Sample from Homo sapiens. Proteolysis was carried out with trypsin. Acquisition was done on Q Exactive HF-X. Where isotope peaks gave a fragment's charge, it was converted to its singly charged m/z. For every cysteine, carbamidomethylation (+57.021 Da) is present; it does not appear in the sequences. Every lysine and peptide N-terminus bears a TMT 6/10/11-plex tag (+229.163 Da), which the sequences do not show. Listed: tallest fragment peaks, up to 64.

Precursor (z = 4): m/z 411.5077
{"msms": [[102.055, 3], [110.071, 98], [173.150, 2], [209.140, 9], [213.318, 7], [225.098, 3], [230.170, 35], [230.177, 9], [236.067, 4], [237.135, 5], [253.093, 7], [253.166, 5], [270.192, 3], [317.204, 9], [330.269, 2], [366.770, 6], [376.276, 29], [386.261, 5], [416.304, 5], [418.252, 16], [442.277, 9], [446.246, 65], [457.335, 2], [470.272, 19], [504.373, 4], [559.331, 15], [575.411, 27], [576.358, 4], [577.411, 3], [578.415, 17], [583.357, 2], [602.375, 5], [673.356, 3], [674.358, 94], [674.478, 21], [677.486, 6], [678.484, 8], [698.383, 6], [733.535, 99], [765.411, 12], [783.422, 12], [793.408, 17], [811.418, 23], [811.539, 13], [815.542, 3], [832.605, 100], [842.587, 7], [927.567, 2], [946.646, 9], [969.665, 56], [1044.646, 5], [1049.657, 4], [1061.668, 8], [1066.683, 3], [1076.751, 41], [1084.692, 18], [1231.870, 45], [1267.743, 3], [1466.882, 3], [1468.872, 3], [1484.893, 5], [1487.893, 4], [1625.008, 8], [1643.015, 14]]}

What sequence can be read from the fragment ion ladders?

The precursor at m/z 411.5077 with charge 4+ has a neutral mass of 1642.002 Da.

y series, C-terminal end first, starting from the mass of water plus a proton (19.018):
y1 376.276: +357.258 = K(+229.16)
y2 733.535: +357.259 = K(+229.16)
y3 832.605: +99.070 = V
y4 969.665: +137.060 = H
y5 1084.692: +115.027 = D
From the last y ion to the whole peptide (MH+): 558.32 = a gap that this step does not resolve

b ions, from the N-terminus, starting at a proton (1.007):
b1 317.204: +316.197 = S with the terminal +229.16
b2 446.246: +129.042 = E
b3 559.331: +113.085 = L/I
b4 674.358: +115.027 = D
b5 811.418: +137.060 = H
b7 1267.743: +456.325 = possibly K(+229.16) + V
MH+ less water exceeds the last b ion by 357.26, corresponding to K(+229.16)

Calculated mass 1642.002 Da; matched peptide SEIDHVKK. These steps cannot tell L from I.

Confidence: firm
Assignments: 102.055 (immonium E), 110.071 (immonium H), 209.140 (HV-CO internal), 225.098 (DH-CO internal), 230.170 (intact tag), 237.135 (HV internal), 253.093 (DH internal), 317.204 (b1), 376.276 (y1), 418.252 (a2), 446.246 (b2), 457.335 (VK internal), 559.331 (b3), 674.358 (b4), 733.535 (y2), 783.422 (a5), 793.408 (b5-H2O), 811.418 (b5), 832.605 (y3), 969.665 (y4), 1066.683 (y5-H2O), 1084.692 (y5), 1267.743 (b7), 1643.015 (parent)